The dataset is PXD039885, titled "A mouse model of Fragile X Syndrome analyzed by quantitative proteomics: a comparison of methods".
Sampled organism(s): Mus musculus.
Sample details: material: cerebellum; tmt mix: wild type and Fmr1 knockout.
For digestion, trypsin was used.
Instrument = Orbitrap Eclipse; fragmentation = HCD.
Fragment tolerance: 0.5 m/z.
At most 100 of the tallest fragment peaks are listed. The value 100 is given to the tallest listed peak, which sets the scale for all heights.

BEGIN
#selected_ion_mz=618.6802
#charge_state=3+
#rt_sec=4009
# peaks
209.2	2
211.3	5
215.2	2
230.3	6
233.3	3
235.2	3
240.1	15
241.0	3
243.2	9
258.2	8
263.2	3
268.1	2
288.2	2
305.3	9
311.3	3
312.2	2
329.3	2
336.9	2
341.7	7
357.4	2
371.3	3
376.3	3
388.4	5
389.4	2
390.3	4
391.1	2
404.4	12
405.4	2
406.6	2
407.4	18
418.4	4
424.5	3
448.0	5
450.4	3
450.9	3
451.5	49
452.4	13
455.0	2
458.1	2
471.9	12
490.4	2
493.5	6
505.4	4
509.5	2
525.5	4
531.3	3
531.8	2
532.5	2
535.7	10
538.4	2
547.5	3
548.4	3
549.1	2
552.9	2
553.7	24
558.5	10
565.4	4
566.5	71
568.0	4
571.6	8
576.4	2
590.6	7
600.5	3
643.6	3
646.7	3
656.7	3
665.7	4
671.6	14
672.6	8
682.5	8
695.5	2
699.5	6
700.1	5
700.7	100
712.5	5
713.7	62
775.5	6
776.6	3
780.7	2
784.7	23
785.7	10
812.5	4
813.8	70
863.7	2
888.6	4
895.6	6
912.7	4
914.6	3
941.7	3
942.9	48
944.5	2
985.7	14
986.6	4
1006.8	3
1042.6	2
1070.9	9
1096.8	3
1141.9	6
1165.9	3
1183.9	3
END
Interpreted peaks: 451.5 is y1, 566.5 is y2, 713.7 is y3, 784.7 is y4, 912.7 is y5, 553.7 is b2, 700.7 is b3, 813.8 is b4, 942.9 is b5, 471.9 is b5²⁺, 1070.9 is b6, 1141.9 is b7, 571.6 is b7²⁺, 535.7 is b2-H2O, 682.5 is b3-H2O, 785.7 is y4 M+1
Assignment: [+304.2071]-FTFLEQAFDK[+304.2071]
Posterior probability: 99%
Calculated monoisotopic mass: 1853.0220 Da | Share of listed intensity explained: 59% | Backbone bonds with an ion: 8 of 9 | Protein match: Potassium channel tetramerisation domain containing 12b (Kctd12b, Q8C7J6) | Protein positions: 243-252 | Precursor neutral mass: 1853.019 Da